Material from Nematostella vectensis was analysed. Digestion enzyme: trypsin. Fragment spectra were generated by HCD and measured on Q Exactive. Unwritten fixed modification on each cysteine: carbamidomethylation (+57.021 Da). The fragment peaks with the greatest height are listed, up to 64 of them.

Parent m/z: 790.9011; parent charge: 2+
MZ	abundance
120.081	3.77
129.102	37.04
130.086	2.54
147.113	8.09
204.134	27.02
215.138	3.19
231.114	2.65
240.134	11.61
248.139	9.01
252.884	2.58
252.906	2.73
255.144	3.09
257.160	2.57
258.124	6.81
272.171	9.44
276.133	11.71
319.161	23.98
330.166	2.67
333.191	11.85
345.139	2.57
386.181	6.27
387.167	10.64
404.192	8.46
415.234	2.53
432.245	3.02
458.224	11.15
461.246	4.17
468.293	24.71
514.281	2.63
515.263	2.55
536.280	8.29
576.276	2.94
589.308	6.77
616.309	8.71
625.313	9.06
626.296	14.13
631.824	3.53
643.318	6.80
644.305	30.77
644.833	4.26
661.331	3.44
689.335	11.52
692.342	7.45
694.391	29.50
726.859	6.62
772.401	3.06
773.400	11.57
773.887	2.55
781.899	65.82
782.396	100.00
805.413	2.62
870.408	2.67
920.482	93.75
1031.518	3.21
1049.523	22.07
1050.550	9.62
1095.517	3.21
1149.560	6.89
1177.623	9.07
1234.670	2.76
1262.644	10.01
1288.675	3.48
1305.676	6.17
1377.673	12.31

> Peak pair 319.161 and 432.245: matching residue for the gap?
Observed 113.084, residue mass 113.084, matched to leucine or isoleucine (L/I).

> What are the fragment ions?
129.102 y1-H2O+; 130.086 y1-NH3+; 147.113 y1+; 204.134 y2+; 319.161 y3+; 330.166 internal DIT; 345.139 internal TNE; 432.245 y4+; 458.224 internal ITNE; 631.824 b10++; 689.335 b11++; 692.342 b5+; 726.859 y12++; 781.899 p-H2O++; 782.396 p-NH3++; 805.413 b6+; 1149.560 b9+; 1262.644 b10+; 1377.673 b11+

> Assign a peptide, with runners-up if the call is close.
- KYREDITNELN(deam)GK: 99%

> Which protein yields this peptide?
14-3-3 domain-containing protein (NEMVEDRAFT_v1g165473, A7S252), residues 87 to 99.